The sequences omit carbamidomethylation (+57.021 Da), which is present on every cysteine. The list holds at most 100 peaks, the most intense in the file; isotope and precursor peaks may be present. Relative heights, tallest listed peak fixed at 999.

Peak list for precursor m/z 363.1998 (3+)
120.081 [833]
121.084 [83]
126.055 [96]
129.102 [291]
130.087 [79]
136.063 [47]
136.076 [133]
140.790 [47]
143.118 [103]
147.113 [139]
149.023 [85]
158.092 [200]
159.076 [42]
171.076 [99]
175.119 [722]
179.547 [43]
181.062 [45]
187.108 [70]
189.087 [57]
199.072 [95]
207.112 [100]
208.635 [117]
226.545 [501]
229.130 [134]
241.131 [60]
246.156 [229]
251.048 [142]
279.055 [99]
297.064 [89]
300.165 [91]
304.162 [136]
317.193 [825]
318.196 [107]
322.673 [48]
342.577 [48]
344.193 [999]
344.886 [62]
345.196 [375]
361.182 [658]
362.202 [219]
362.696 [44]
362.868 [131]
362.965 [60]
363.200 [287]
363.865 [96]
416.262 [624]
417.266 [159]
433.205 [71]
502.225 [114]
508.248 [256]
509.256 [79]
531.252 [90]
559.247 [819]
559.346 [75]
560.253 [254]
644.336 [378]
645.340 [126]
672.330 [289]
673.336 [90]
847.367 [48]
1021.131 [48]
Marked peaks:
  175.119 y1
  246.156 y2
  317.193 y3
  416.262 y4
  208.635 y4^2
  502.225 b4
  559.247 b5
  672.330 b6
  158.092 y1-17
  229.130 y2-17
  300.165 y3-17
  241.131 b2-17
  531.252 a5
  644.336 a6
  363.200 parent^3
  318.196 y3 iso1
  417.266 y4 iso1
  560.253 b5 iso1
  645.340 a6 iso1
  673.336 b6 iso1
First choice: TRDEGIVAAR
Chance of being right: 0.99
Other possibilities: none found
Modifications: none; Calculated mass: 1086.5782 Da; Precursor error: -0.6 ppm; Bond coverage: 6 of 9

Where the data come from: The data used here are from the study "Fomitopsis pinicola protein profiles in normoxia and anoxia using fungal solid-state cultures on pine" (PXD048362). Sample species: Fomitopsis pinicola. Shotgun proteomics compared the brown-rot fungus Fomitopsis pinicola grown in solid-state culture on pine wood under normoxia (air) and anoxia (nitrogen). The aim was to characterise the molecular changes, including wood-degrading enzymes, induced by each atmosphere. Digestion protease: trypsin. Note that the instrument was Orbitrap Exploris 480.